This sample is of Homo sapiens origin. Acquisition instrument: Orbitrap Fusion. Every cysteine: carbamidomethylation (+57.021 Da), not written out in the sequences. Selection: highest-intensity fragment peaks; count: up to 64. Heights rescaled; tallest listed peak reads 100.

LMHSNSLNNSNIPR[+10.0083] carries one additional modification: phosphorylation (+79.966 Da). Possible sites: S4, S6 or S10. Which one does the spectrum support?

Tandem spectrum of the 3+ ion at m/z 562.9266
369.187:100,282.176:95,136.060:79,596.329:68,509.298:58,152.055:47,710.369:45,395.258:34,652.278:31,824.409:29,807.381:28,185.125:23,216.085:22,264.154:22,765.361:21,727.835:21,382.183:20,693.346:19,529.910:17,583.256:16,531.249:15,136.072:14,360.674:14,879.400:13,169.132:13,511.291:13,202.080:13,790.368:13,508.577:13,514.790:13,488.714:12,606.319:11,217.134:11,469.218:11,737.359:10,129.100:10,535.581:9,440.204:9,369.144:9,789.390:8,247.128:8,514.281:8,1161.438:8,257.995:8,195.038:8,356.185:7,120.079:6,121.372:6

The location is S6: LMHSNS[+79.9663]LNNSNIPR[+10.0083]. Judged by b4 at 469.218 and b5 at 583.256, the fit is to S6 and not to S4. Evidence: y5 at 596.329, y6 at 710.369 and y7 at 824.409. Fits S6. Does not fit S10.

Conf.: 95%
Matched peaks: 185.13 y1; 202.08 int. SN; 217.13 a2; 282.18 y2; 382.18 b3; 395.26 y3; 440.20 b8-H3PO4^2; 469.22 b4; 509.30 y4; 583.26 b5; 596.33 y5; 652.28 b6-H3PO4; 693.35 y6-NH3; 710.37 y6; 765.36 b7-H3PO4; 807.38 y7-NH3; 824.41 y7; 879.40 b8-H3PO4